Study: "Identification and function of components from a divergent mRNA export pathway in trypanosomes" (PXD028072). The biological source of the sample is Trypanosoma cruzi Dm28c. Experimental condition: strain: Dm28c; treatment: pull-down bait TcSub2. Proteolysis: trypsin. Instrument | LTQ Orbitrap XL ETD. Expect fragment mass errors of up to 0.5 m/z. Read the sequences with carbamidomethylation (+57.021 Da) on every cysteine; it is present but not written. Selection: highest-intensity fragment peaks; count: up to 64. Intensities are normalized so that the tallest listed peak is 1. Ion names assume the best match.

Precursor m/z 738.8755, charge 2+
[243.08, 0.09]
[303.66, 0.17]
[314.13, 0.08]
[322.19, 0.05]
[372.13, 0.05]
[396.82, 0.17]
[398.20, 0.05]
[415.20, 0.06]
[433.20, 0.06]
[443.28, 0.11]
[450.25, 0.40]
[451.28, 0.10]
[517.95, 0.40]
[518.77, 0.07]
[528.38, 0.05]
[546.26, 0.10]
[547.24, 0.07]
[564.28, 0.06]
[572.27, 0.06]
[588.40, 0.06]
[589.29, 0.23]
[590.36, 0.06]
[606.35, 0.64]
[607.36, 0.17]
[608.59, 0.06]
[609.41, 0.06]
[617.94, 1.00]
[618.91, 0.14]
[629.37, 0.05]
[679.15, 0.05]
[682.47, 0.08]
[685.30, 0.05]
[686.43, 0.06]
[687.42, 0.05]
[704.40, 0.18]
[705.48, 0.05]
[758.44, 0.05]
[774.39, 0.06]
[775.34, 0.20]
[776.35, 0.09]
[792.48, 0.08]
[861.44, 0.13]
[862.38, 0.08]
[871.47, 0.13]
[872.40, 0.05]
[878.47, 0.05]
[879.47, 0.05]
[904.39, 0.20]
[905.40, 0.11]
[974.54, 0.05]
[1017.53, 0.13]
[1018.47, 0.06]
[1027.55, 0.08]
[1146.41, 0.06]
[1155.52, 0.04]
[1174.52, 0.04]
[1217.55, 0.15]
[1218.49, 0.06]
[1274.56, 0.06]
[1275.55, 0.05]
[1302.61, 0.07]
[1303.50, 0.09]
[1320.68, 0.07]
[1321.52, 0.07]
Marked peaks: y2 +FR at 322.19 | y3 +Q at 450.25 | y4 +R at 606.35 | y6 +AD at 792.48 | y6++ at 396.82 | y8++ +LE at 517.95 | y10++ +AE at 617.94 | y11++ +E at 682.47 | b2 +IE at 243.08 | b3 +A at 314.13 | b4 +E at 443.28 | b6 +LE at 685.30 | b8 +AD at 871.47 | b9 +R at 1027.55 | b10 +Q at 1155.52 | b11 +F at 1302.61 | y3-NH3 at 433.20 | y4-H2O at 588.40 | y4-NH3 at 589.29 | y5-NH3 at 704.40 | y6-H2O at 774.39 | y6-NH3 at 775.34 | y7-NH3 at 904.39 | y8-NH3 at 1017.53 | y10-NH3 at 1217.55 | a4 at 415.20 | a5 at 528.38 | y3 isotope at 451.28 | y4-NH3 isotope at 590.36 | y4 isotope at 607.36 | y5-NH3 isotope at 705.48 | y6-NH3 isotope at 776.35 | b8 isotope at 872.40 | y7-NH3 isotope at 905.40 | y8-NH3 isotope at 1018.47 | y10-NH3 isotope at 1218.49
Candidate sequences:
- IEAELEADRQFR	high, 99%
Chemical formula: C63H101N19O22
Monoisotopic mass: 1475.7369 Da
Precursor mass error: -0.3 ppm
Precursor neutral mass: 1475.736 Da
Order not fixed by the main ion series: L5-E6, A7-D8